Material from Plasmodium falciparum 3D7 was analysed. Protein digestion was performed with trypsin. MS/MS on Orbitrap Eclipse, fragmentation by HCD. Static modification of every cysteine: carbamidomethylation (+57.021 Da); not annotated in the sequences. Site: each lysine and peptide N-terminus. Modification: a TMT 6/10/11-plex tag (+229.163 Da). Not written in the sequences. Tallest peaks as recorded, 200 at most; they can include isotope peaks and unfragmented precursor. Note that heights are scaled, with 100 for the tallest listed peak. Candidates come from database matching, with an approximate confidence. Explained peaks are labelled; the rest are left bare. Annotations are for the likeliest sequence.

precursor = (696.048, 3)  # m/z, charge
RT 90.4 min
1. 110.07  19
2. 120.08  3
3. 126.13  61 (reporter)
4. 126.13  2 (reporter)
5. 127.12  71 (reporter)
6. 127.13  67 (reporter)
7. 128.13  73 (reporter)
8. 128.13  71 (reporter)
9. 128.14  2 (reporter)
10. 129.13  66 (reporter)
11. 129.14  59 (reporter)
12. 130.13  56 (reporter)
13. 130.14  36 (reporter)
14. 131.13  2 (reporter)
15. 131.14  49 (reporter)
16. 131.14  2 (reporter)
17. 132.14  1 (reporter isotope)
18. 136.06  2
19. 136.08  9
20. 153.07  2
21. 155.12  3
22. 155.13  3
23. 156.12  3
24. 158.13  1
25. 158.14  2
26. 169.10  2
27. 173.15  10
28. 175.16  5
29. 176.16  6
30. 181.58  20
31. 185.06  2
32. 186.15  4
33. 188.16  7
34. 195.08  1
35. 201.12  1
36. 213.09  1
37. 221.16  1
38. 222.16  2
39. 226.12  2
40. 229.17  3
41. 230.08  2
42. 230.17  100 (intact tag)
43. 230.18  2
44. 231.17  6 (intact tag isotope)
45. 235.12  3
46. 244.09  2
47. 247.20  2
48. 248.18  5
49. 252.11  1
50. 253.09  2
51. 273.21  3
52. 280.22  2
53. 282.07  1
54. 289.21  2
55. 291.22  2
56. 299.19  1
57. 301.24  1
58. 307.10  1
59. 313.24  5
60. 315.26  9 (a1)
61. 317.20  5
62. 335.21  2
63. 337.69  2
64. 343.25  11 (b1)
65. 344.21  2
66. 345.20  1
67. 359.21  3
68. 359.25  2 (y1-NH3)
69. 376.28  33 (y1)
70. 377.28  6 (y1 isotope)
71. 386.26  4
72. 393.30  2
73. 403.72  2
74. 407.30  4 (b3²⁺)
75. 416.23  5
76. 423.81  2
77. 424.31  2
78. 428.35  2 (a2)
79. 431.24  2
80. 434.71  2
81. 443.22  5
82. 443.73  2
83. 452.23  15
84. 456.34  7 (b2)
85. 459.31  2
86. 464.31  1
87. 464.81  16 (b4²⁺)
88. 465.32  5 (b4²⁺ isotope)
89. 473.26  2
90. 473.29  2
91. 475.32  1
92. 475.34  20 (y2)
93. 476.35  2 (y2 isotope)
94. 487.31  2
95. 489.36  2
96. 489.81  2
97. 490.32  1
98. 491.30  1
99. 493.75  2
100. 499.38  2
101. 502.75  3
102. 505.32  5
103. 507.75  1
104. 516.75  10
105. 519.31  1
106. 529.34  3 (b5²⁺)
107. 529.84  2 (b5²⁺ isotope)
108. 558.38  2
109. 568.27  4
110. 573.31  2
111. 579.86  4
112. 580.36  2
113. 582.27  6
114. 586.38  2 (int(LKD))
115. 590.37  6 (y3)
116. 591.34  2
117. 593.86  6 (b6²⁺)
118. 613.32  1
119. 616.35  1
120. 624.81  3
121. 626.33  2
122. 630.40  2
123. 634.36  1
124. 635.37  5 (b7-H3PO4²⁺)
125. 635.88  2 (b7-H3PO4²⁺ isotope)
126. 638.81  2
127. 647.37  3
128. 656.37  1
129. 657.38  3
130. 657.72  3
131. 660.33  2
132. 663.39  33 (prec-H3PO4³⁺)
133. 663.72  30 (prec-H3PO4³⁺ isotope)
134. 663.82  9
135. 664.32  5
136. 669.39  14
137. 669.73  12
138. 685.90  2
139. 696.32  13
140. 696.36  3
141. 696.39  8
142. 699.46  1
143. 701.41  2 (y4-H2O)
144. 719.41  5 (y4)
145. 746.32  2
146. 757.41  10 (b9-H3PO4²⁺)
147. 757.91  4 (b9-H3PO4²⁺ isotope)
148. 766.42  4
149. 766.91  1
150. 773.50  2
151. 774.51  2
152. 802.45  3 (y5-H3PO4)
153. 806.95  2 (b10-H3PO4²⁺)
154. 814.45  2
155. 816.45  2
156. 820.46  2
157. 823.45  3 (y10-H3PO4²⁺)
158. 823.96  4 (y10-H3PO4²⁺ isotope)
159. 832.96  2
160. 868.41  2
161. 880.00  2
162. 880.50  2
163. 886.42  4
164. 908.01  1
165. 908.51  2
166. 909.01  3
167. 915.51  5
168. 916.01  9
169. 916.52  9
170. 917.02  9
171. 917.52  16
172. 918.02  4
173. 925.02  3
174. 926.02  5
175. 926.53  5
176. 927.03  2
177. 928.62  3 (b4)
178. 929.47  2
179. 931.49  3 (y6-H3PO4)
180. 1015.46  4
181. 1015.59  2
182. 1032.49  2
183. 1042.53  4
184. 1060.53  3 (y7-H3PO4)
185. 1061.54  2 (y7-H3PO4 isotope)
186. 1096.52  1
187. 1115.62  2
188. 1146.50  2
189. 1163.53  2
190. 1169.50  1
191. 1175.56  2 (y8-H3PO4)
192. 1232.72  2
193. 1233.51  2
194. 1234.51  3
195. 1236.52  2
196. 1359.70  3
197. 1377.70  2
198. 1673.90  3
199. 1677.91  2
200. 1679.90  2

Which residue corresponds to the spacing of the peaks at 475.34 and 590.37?
The peaks are 115.03 apart, matching aspartate (D) with residue mass 115.03.

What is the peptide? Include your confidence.
ILKDEET(ph)EDVK
Posterior probability: 99%

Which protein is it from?
Eukaryotic translation initiation factor 3 subunit G (PF3D7_0815600, Q8IAZ3), residues 151 to 161.

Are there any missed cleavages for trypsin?
Yes, 1; the enzyme did not cut after K3.